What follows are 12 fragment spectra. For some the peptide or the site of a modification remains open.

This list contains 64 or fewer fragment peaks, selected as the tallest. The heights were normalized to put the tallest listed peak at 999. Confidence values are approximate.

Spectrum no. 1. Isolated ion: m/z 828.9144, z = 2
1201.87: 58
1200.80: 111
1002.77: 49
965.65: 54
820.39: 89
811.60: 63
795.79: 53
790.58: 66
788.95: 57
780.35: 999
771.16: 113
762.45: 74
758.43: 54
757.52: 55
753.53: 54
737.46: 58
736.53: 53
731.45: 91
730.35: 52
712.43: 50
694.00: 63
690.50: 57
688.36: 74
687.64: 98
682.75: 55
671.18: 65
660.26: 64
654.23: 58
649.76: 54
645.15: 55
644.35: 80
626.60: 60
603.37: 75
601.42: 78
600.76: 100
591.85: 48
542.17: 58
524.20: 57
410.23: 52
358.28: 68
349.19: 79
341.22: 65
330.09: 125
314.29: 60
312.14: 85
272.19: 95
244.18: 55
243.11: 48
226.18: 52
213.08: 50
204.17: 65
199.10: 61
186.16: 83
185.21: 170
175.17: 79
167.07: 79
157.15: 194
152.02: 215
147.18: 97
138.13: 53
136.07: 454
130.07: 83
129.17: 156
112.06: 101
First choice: AISSPTVSRLT(+79.97)DTTK
Probability correct: 0.55
Competing matches: AISSPTVS(+79.97)RLTDTTK - 0.35
Too few site-determining ions to place the modification firmly.
Labelled peaks (top candidate): 780.35 precursor-H3PO4++, 157.15 a2, 185.21 b2, 129.17 y1-H2O, 1200.80 y11-H3PO4, 147.18 y1, 272.19 b3, 349.19 y3, 167.07 b2-H2O, 341.22 b4-H2O, 660.26 y6-H3PO4, 1201.87 y11-H3PO4 isotope, 244.18 a3, 1002.77 y9-H3PO4

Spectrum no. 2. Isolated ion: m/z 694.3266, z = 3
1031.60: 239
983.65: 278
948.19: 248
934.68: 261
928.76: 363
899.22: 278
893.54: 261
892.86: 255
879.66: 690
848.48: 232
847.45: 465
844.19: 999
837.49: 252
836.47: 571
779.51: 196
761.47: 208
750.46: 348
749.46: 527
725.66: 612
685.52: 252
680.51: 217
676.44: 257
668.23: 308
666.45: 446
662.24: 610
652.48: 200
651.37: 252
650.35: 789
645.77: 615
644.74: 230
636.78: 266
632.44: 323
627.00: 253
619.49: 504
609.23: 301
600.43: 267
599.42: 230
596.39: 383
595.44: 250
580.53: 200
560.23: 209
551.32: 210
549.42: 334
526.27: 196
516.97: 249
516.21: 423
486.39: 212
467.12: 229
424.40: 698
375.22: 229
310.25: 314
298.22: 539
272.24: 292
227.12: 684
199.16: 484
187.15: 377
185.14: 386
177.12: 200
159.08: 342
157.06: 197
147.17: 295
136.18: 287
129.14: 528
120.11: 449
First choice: VSPSKS(+79.97)PSLSPSPPS(+79.97)PLEK
Probability correct: 0.50
Competing matches: VSPS(+79.97)KSPSLSPSPPS(+79.97)PLEK - 0.15; VSPSKSPS(+79.97)LSPSPPS(+79.97)PLEK - 0.15; VSPSKSPSLS(+79.97)PSPPS(+79.97)PLEK - 0.10
Too few site-determining ions to place the modification firmly.
Labelled peaks (top candidate): 424.40 y7++, 836.47 y8-H3PO4, 129.14 y1-H2O, 749.46 y7-H3PO4 or b15-H3PO4++, 847.45 y7, 666.45 b6 or b13++, 516.21 y9++, 187.15 b2, 159.08 a2, 632.44 y17+++, 147.17 y1, 899.22 y17-H3PO4++ or y16++, 934.68 y8, 837.49 y8-H3PO4 isotope, 948.19 y17++, 1031.60 y9, 848.48 y7 isotope, 486.39 y4, 560.23 y10++

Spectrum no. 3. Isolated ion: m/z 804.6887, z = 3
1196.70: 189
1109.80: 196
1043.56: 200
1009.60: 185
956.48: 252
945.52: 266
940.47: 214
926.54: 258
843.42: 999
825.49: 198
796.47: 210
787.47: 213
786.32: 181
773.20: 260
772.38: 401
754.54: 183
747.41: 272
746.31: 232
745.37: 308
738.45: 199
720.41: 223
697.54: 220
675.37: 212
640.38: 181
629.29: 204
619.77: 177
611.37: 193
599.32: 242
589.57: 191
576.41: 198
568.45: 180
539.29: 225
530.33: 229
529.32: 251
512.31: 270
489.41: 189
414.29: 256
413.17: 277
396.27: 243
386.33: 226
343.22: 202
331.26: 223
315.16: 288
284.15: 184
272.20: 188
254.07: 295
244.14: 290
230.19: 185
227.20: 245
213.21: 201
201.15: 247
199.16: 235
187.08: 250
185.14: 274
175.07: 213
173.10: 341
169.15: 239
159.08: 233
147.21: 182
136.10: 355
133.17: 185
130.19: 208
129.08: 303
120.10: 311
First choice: WPEVSPEDTQSLSLSEES(+79.97)PSK
Probability correct: 0.98
Labelled peaks: 843.42 y7, 772.38 precursor-H3PO4+++, 745.37 y7-H3PO4 or y14-H3PO4++, 129.08 y1-H2O, 413.17 b3, 512.31 b4, 945.52 y9-H3PO4, 956.48 y8, 529.32 y5-H3PO4, 599.32 b5, 159.08 Imm-W, 331.26 y3, 940.47 b8, 1043.56 y9, 576.41 b10-H2O++, 825.49 b7, 284.15 b2, 147.21 y1

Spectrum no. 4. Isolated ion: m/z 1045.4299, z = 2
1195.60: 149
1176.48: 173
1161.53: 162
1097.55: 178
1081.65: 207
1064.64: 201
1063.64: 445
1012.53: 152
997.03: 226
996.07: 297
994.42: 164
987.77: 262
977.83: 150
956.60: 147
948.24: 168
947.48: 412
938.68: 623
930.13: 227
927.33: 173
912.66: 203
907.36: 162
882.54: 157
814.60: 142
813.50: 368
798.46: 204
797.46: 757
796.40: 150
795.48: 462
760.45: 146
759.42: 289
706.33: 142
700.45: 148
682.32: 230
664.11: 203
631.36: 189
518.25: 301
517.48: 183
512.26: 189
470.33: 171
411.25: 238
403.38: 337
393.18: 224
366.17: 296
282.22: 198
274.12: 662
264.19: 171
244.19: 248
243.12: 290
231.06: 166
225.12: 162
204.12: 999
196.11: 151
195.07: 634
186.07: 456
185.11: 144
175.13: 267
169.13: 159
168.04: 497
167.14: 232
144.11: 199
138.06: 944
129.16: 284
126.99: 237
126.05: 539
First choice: GHSETSTLS(+79.97)SQPS(+79.97)IDEVR
Probability correct: 0.85
Competing matches: anything else - 0.15
Labelled peaks: 797.46 y7-H3PO4, 274.12 y2, 195.07 b2, 795.48 b15-H3PO4++ or b8-H2O, 813.50 b8, 403.38 y3, 518.25 y4, 175.13 y1, 411.25 b4, 167.14 a2, 682.32 b7-H2O, 393.18 b4-H2O, 282.22 b3, 512.26 b5, 631.36 y5, 1097.55 b11-H3PO4, 264.19 b3-H2O, 882.54 b9-H3PO4, 1012.53 y9-H3PO4, 1195.60 b11, 700.45 b7 or y6-H3PO4, 814.60 b8 isotope

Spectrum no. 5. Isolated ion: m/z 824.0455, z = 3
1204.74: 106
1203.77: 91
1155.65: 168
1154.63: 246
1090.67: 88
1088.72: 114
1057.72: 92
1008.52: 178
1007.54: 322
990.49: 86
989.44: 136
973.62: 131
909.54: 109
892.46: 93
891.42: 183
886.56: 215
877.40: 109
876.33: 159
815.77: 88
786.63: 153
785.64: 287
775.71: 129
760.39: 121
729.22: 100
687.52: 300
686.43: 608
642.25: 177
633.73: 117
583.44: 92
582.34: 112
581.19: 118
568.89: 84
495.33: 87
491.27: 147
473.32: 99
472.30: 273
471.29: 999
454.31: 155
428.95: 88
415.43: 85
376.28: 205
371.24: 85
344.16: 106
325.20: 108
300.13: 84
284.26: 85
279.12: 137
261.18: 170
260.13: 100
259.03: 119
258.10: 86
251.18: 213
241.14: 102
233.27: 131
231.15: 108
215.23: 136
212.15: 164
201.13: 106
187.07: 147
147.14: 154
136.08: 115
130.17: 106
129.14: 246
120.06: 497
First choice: KYS(+79.97)SC(+57.02)STIFLDDSTVSQPNLK
Probability correct: 0.35
Competing matches: KYSS(+79.97)C(+57.02)STIFLDDSTVSQPNLK - 0.35; KYSSC(+57.02)S(+79.97)TIFLDDSTVSQPNLK - 0.15; KY(+79.97)SSC(+57.02)STIFLDDSTVSQPNLK - 0.10
Too few site-determining ions to place the modification firmly.
Labelled peaks (top candidate): 471.29 y4, 686.43 y6, 120.06 Imm-F, 1007.54 b8, 687.52 y6 isotope, 785.64 y7, 472.30 y4 isotope, 129.14 y1-H2O, 1154.63 b9, 886.56 y8, 1008.52 b8 isotope, 1155.65 b9 isotope, 876.33 b7-H2O, 454.31 y4-NH3, 147.14 y1, 786.63 y7 isotope, 989.44 b8-H2O, 973.62 y9, 136.08 Imm-Y, 1088.72 y10, 909.54 b8-H3PO4, 877.40 b7-H2O isotope, 1203.77 y11, 990.49 b8-H2O isotope

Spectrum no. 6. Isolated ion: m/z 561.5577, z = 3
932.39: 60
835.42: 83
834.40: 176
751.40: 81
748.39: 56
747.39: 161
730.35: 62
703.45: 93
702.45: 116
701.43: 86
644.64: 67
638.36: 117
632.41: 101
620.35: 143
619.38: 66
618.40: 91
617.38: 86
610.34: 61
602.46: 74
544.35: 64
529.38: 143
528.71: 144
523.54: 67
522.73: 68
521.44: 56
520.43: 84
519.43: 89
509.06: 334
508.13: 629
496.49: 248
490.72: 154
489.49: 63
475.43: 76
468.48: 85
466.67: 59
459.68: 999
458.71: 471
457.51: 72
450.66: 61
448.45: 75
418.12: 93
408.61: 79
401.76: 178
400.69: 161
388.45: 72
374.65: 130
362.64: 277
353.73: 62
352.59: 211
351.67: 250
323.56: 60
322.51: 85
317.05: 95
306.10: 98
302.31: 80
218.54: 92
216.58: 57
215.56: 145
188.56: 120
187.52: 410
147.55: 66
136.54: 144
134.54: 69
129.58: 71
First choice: YSHSYLSDS(+79.97)DTEAK
Probability correct: 0.55
Competing matches: YSHSYLSDSDT(+79.97)EAK - 0.40
Too few site-determining ions to place the modification firmly.
Labelled peaks (top candidate): 834.40 y8-H3PO4, 747.39 y7-H3PO4, 638.36 b5, 632.41 y6-H3PO4, 618.40 b10++, 468.48 b8-H2O++, 835.42 y8-H3PO4 isotope, 751.40 b6, 730.35 y6, 932.39 y8, 466.67 y8++, 748.39 y7-H3PO4 isotope

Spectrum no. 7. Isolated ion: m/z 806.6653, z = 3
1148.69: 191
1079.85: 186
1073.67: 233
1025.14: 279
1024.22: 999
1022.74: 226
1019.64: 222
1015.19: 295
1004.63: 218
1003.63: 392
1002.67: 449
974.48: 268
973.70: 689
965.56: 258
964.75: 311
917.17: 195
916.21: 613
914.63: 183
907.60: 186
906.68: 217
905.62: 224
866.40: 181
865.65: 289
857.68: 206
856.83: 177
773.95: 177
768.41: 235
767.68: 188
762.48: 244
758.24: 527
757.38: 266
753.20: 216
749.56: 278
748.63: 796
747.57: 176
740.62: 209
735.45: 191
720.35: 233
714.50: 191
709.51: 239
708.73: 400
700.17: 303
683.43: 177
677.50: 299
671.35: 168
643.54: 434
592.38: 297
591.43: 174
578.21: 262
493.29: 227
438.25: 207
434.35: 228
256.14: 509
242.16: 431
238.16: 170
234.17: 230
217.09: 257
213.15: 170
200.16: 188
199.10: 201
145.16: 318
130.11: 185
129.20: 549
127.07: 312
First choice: GSETDTDSEIHESAS(+79.97)DKDSLSK
Probability correct: 0.70
Competing matches: GSETDTDSEIHES(+79.97)ASDKDSLSK - 0.15; GSETDTDSEIHESASDKDS(+79.97)LSK - 0.10
Too few site-determining ions to place the modification firmly.
Labelled peaks (top candidate): 1024.22 y19-H3PO4++, 748.63 y13++, 973.70 y18-H3PO4++, 916.21 y17-H3PO4++, 129.20 y1-H2O, 758.24 b21+++, 256.14 b3-H2O, 643.54 y12-H3PO4++ or y17+++, 145.16 b2, 127.07 b2-H2O, 964.75 y17++, 700.17 y13-H3PO4++, 677.50 y6, 865.65 y16-H3PO4++, 217.09 y2-NH3, 234.17 y2, 434.35 y4, 1022.74 y18++, 1019.64 y10-H3PO4, 914.63 y16++, 856.83 y15++

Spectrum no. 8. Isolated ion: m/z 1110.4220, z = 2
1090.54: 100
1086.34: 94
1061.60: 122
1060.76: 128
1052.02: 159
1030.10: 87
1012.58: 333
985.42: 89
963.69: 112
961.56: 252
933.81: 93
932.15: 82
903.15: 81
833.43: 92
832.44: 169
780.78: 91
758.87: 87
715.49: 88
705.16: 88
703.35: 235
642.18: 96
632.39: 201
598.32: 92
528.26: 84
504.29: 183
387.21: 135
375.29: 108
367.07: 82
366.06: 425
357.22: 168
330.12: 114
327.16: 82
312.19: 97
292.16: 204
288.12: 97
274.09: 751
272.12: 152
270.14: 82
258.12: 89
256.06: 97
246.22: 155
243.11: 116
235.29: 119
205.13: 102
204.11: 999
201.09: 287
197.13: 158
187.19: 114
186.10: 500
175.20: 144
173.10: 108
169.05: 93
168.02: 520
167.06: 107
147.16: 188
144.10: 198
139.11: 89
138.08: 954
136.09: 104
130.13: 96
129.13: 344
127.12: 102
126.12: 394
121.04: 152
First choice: AESSDSGAES(+79.97)EEEEAQEEVK
Probability correct: 0.95
Labelled peaks: 129.13 y1-H2O, 201.09 b2, 961.56 y8, 703.35 y6, 632.39 y5, 147.16 y1, 504.29 y4, 832.44 y7, 357.22 b4-H2O or y3-H2O, 246.22 y2, 375.29 y3, 173.10 a2, 1090.54 y9, 288.12 b3, 833.43 y7 isotope, 705.16 b8, 270.14 b3-H2O

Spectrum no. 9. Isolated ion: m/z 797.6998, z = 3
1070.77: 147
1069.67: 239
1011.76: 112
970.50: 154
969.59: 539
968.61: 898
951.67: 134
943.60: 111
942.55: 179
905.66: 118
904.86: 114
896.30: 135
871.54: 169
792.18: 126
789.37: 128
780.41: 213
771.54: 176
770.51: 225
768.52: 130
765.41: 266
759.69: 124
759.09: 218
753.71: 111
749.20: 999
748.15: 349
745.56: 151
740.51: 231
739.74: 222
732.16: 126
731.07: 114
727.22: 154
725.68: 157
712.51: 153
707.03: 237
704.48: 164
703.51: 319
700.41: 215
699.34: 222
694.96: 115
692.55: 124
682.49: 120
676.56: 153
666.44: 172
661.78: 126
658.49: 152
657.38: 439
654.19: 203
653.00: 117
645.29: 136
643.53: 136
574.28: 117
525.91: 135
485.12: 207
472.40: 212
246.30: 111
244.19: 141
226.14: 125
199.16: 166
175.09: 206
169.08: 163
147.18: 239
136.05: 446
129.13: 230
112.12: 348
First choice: SS(+79.97)PVNNHHSPGQTPTLGQPEAR
Probability correct: 0.45
Competing matches: SSPVNNHHS(+79.97)PGQTPTLGQPEAR - 0.40; S(+79.97)SPVNNHHSPGQTPTLGQPEAR - 0.10
Too few site-determining ions to place the modification firmly.
Labelled peaks (top candidate): 968.61 y9, 969.59 y9 isotope, 657.38 y6, 703.51 b13-H2O++, 765.41 precursor-H3PO4+++, 1069.67 y10, 770.51 y7, 472.40 y4, 175.09 y1, 942.55 b9-H3PO4, 871.54 y8, 676.56 y13++, 712.51 b13++, 658.49 y6 isotope, 1070.77 y10 isotope, 661.78 b12++, 653.00 b12-H2O++, 246.30 y2, 943.60 b9-H3PO4 isotope

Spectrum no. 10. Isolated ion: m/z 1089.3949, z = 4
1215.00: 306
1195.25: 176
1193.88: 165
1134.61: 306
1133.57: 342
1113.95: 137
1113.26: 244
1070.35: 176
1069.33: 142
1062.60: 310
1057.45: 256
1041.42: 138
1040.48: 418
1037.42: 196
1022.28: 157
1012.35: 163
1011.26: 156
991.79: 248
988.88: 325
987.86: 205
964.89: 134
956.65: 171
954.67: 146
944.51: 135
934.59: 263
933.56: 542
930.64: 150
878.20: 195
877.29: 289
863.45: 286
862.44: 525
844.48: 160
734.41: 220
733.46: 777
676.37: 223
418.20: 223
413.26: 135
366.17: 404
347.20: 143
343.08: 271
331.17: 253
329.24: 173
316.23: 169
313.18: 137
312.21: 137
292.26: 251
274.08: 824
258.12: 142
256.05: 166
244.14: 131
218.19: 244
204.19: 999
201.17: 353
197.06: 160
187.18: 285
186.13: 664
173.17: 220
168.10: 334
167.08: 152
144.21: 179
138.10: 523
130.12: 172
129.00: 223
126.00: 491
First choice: unassigned

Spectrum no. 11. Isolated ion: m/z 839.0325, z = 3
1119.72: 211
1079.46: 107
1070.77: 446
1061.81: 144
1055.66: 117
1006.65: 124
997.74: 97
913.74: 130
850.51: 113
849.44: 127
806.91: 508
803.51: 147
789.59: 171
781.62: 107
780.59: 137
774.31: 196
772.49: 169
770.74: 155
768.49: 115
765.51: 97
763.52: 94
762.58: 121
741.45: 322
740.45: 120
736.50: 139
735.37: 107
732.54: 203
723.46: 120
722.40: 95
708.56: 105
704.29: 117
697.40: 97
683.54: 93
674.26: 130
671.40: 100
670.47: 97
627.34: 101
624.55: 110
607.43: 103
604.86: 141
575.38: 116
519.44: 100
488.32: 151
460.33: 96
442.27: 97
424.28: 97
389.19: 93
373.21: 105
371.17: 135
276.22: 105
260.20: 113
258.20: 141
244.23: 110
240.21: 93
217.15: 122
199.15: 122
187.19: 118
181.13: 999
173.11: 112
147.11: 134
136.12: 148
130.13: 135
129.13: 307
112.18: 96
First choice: no peptide assigned

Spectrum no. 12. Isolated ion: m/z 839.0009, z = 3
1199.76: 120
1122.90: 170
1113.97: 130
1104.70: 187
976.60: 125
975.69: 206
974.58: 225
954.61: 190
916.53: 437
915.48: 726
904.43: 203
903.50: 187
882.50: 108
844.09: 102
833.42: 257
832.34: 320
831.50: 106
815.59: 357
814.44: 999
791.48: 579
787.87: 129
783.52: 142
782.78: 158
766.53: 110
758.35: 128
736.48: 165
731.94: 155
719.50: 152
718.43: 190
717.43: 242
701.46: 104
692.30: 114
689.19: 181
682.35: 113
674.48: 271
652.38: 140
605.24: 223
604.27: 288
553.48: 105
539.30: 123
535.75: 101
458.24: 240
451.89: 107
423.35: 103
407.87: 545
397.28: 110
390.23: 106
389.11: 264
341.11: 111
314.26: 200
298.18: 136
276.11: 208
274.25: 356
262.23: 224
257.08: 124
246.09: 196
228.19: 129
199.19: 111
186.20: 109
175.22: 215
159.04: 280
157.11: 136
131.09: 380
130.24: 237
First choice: SASPDDDLGSS(+79.97)NWEAADLGNEER
Probability correct: 0.45
Competing matches: SASPDDDLGS(+79.97)SNWEAADLGNEER - 0.30; SAS(+79.97)PDDDLGSSNWEAADLGNEER - 0.20
Too few site-determining ions to place the modification firmly.
Labelled peaks (top candidate): 814.44 y7-H2O, 131.09 a2, 815.59 y7-H2O isotope, 274.25 y4++, 832.34 y7, 604.27 y5, 717.43 y6, 458.24 b5, 974.58 y9, 175.22 y1, 246.09 b3, 903.50 y8, 157.11 y1-H2O, 228.19 b3-H2O

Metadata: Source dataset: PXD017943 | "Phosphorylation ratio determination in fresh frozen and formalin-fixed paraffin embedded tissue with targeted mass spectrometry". Species: Homo sapiens. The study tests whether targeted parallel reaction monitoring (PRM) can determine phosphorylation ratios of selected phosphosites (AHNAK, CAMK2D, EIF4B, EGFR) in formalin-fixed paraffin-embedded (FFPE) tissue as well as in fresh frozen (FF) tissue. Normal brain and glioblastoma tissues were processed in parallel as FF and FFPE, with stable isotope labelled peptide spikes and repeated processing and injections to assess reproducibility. Spectrometer: Orbitrap Fusion Lumos. The fragment scans are low resolution (about ±0.5 m/z).